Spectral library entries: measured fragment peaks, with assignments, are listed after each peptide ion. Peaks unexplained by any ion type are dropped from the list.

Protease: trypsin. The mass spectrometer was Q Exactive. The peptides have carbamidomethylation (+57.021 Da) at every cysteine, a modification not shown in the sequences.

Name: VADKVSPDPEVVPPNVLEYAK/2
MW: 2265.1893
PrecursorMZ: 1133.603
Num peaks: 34
171.113 3 b2
244.129 12 internal DK
286.140 4 b3
309.155 3 internal PPN
326.170 3 internal PEV
381.213 6 y3
408.224 7 internal VPPN
414.235 12 b4
485.308 3 a5
495.293 17 b5-18
510.255 5 y4
513.303 22 b5
521.309 7 internal PPNVL
538.251 3 internal PDPEV
582.324 4 b6-18
600.335 21 b6
623.340 4 y5
637.320 3 internal PDPEVV
650.351 14 internal PPNVLE
812.414 19 b8
933.504 6 y8
1012.543 7 y9-18
1030.557 100 y9
1129.626 11 y10
1137.578 8 b11
1208.655 3 a12
1218.639 4 b12-18
1228.696 3 y11
1236.648 22 b12
1454.790 38 y13
1666.870 18 y15
1753.903 12 y16
1852.964 3 y17
2266.199 16 p
Assignment confidence: confident, 99%